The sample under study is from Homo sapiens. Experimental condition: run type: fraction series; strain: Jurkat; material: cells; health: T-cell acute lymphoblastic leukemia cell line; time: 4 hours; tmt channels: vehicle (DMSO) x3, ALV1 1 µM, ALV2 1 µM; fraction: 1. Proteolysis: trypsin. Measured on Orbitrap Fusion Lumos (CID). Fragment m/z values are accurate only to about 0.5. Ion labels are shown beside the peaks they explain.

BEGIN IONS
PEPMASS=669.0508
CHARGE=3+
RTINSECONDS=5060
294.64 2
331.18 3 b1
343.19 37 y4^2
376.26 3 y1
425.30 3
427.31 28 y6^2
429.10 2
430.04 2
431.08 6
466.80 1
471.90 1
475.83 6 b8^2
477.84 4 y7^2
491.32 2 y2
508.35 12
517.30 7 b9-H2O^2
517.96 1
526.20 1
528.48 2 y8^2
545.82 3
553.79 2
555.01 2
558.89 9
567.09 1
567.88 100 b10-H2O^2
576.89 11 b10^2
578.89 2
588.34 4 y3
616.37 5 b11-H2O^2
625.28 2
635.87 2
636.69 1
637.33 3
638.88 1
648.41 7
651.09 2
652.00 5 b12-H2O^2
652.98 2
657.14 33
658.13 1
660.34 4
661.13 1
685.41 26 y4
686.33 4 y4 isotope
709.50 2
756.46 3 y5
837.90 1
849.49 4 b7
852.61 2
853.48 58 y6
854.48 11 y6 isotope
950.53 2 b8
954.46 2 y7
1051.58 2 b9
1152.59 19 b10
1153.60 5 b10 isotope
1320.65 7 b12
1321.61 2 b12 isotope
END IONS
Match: (tmt)-TPGPPGLTTTPAPPDK(tmt)
ID confidence: secure, 99%
Not ruled out: -
Mass error: +0.4 ppm
Explained intensity: 76%
Taxon: Homo sapiens
Observed mass: 2004.131 Da
Order not shown by the fragments: P2-L7